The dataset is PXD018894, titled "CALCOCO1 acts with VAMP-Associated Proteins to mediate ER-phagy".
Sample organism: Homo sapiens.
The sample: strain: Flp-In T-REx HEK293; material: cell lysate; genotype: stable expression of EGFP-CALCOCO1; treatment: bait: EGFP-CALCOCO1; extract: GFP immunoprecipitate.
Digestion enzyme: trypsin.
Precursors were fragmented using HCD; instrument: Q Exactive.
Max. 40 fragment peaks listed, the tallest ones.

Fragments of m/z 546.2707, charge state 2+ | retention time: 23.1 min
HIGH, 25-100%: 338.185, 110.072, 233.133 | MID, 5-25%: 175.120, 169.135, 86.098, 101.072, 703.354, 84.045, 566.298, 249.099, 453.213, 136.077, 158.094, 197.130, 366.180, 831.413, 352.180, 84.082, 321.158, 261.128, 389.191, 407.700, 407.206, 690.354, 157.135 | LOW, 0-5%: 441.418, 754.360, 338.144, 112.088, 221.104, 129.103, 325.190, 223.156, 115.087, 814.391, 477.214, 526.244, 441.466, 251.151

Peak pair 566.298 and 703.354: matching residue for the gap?
The spacing comes out at 137.056. That corresponds to histidine (H), residue mass 137.059.

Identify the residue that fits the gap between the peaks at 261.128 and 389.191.
Here the gap is 128.063, a match for glutamine (Q) with its residue mass of 128.059.

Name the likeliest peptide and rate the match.
M[Oxidation]LQHIDYR (0.99)

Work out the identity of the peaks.
175.120 -> y1, 338.185 -> y2, 453.213 -> y3, 566.298 -> y4, 703.354 -> y5, 352.180 -> y5(2+), 831.413 -> y6, 261.128 -> b2, 389.191 -> b3, 526.244 -> b4, 754.360 -> b6, 158.094 -> y1-17, 321.158 -> y2-17, 814.391 -> y6-17, 407.206 -> y6-18(2+), 407.700 -> y6-17(2+), 197.130 -> b2-64, 325.190 -> b3-64, 233.133 -> a2, 223.156 -> int. HI-28, 251.151 -> int. HI, 366.180 -> int. HID, 84.045 -> Q-17 immonium, 86.098 -> L/I immonium, 101.072 -> Q immonium, 110.072 -> H immonium, 112.088 -> R-17 immonium, 136.077 -> Y immonium

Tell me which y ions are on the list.
y1, y2, y3, y4, y5 and y6.

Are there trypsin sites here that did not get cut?
There are none.

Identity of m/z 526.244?
m/z 526.244 represents b4, namely the first 4 residues (MLQH), charge 1+.

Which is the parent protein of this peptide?
Small nuclear ribonucleoprotein-associated proteins B and B' (SNRPB, P14678), residues 9 to 16 (not unique: other genes encoding it, 1).